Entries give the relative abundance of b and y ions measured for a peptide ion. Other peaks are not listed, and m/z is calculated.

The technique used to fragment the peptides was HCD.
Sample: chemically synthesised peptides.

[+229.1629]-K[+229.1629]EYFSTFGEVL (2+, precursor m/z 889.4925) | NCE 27
231.170 40 y2
557.321 20 b5(2+)
564.303 10 y5
587.428 10 b1
607.845 70 b6(2+)
681.379 150 b7(2+)
709.890 100 b8(2+)
716.471 20 b2
774.411 999 b9(2+)
823.945 959 b10(2+)
879.534 10 b3
1026.602 20 b4
1113.635 20 b5
1214.682 20 b6
1361.751 10 b7
1547.815 20 b9

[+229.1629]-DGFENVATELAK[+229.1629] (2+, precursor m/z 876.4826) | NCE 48
345.197 999 b1
376.276 559 y1
402.219 669 b2
447.313 330 y2
549.287 460 b3
560.397 140 y3
678.330 509 b4
689.440 50 y4
790.487 40 y5
792.373 779 b5
861.524 40 y6
891.441 190 b6
962.478 110 b7
1063.526 40 b8
1192.568 30 b9

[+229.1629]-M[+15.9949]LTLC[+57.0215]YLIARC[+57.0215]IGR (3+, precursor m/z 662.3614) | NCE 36
175.119 959 y1
232.140 160 y2
345.224 120 y3
366.700 80 y6(2+)
377.206 120 b1
423.242 40 y7(2+)
479.784 80 y8(2+)
490.290 80 b2
505.255 360 y4
561.316 120 y9(2+)
591.337 160 b3
661.356 40 y5
697.873 999 y11(2+)
704.421 240 b4
732.393 160 y6
748.397 519 y12(2+)
804.939 599 y13(2+)
845.477 240 y7
864.452 280 b5
905.983 80 b13(2+)
1027.515 200 b6
1140.599 80 b7

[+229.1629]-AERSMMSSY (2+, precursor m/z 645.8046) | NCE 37
182.081 999 y1
269.113 743 y2
301.207 186 b1
337.195 256 b4(2+)
356.145 116 y3
402.715 302 b5(2+)
430.250 372 b2
468.236 256 b6(2+)
511.752 488 b7(2+)
555.268 581 b8(2+)
586.351 70 b3
804.424 163 b5
861.359 349 y7
935.464 163 b6
990.402 209 y8
1022.496 139 b7
1109.528 70 b8

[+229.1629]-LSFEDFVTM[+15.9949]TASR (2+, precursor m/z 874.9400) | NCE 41
175.119 370 y1
262.151 60 y2
333.188 290 y3
343.254 410 b1
430.286 300 b2
434.236 140 y4
577.355 140 b3
706.397 170 b4
821.424 999 b5
968.493 380 b6
1067.561 130 b7
1168.609 30 b8

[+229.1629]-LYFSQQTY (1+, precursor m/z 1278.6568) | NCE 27
182.081 10 y1
343.254 280 b1
411.187 30 y3
506.318 500 b2
539.246 10 y4
626.278 20 y5
653.386 649 b3
740.418 440 b4
773.346 20 y6
868.477 699 b5
936.410 90 y7
996.535 999 b6
1097.583 749 b7

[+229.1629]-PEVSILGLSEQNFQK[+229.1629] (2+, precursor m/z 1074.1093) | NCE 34
376.276 759 y1
456.266 999 b2
504.334 450 y2
555.334 759 b3
642.366 869 b4
651.403 300 y3
755.450 779 b5
765.446 300 y4
868.534 779 b6
893.504 270 y5
925.556 410 b7
1022.547 150 y6
1038.640 310 b8
1109.579 400 y7
1125.672 120 b9
1222.663 120 y8
1254.714 80 b10
1279.684 500 y9
1382.773 60 b11
1392.768 260 y10
1496.816 60 b12
1505.853 50 y11
1592.885 120 y12
1643.884 30 b13
1691.953 30 y13

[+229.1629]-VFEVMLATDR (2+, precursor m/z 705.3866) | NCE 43
175.119 999 y1
290.146 80 y2
329.239 420 b1
391.194 60 y3
462.231 90 y4
476.307 190 b2
575.315 80 y5
605.350 609 b3
704.418 619 b4
706.355 90 y6
805.424 180 y7
835.459 440 b5
934.466 90 y8
948.543 100 b6
1019.580 30 b7
1081.535 200 y9

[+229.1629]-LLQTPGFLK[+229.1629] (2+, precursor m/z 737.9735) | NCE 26
343.254 500 b1
456.338 250 b2
584.397 500 b3
685.445 749 b4
790.502 999 y5
891.550 250 y6
1019.609 250 y7
1132.693 500 y8

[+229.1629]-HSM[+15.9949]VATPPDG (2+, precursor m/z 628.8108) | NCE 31
288.119 160 y3
367.229 20 b1
385.172 999 y4
436.729 30 b6(2+)
454.261 20 b2
485.255 30 b7(2+)
486.219 50 y5
601.297 30 b3
700.365 50 b4
771.402 160 b5
872.450 460 b6

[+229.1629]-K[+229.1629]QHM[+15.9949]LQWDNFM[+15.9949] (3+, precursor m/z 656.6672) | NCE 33
166.053 999 y1
294.218 30 b1(2+)
313.122 460 y2
358.247 40 b2(2+)
426.776 230 b3(2+)
427.165 20 y3
500.294 230 b4(2+)
556.836 260 b5(2+)
587.428 70 b1
620.865 649 b6(2+)
713.905 90 b7(2+)
715.487 40 b2
771.419 290 b8(2+)
828.440 370 b9(2+)
852.546 40 b3
901.974 50 b10(2+)

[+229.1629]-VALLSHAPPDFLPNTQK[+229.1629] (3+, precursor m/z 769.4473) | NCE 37
329.239 120 b1
376.276 230 y1
400.276 220 b2
408.742 80 y5(2+)
425.771 210 b6(2+)
461.290 150 b7(2+)
465.285 10 y6(2+)
504.334 130 y2
509.816 30 b8(2+)
513.360 400 b3
605.382 170 y3
615.856 70 b10(2+)
626.444 440 b4
644.859 20 y9(2+)
689.390 30 b11(2+)
693.385 330 y10(2+)
713.476 699 b5
719.425 110 y4
745.932 10 b12(2+)
816.478 999 y5
850.535 270 b6
921.572 220 b7
929.562 80 y6
1076.630 50 y7
1191.657 30 y8
1288.710 60 y9
1385.763 40 y10